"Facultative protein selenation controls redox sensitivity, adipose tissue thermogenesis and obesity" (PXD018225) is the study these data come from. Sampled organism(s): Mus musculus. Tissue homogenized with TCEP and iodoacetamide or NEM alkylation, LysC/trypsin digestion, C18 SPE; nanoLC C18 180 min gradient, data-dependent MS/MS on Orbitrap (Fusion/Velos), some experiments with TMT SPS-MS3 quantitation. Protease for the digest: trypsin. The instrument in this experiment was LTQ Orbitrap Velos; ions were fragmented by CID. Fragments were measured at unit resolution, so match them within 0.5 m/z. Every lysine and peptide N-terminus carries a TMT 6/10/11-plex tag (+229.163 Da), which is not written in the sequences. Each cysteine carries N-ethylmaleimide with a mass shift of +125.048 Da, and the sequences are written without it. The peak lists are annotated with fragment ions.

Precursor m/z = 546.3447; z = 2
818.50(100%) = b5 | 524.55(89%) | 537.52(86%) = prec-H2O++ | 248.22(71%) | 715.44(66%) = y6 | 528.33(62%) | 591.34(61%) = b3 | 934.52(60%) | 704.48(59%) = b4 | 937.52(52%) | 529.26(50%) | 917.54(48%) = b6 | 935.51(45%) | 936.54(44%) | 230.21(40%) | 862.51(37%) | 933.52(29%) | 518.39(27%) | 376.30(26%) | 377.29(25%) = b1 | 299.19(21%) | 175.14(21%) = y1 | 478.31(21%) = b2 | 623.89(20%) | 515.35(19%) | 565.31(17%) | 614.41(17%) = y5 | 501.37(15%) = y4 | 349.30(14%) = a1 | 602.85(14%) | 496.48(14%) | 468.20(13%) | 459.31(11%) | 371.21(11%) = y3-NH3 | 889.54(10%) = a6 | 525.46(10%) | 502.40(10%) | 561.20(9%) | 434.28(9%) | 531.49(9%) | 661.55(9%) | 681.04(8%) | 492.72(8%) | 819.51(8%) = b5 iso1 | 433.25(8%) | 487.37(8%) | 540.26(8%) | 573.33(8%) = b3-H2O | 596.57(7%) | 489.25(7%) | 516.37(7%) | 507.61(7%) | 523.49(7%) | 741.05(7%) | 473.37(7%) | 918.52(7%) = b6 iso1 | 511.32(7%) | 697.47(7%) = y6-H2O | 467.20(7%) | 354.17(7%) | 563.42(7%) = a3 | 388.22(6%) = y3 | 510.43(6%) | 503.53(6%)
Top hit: FTILNVR, 99%
Modifications: only the fixed ones; Calculated monoisotopic mass: 1090.6702 Da; Error: +4.3 ppm; Share of listed intensity explained: 39%; Backbone bonds with an ion: 6 of 6; Protein: Tyrosine-protein phosphatase non-receptor type 9 (Ptpn9, O35239); Protein positions: 96-102; Taxon: Mus musculus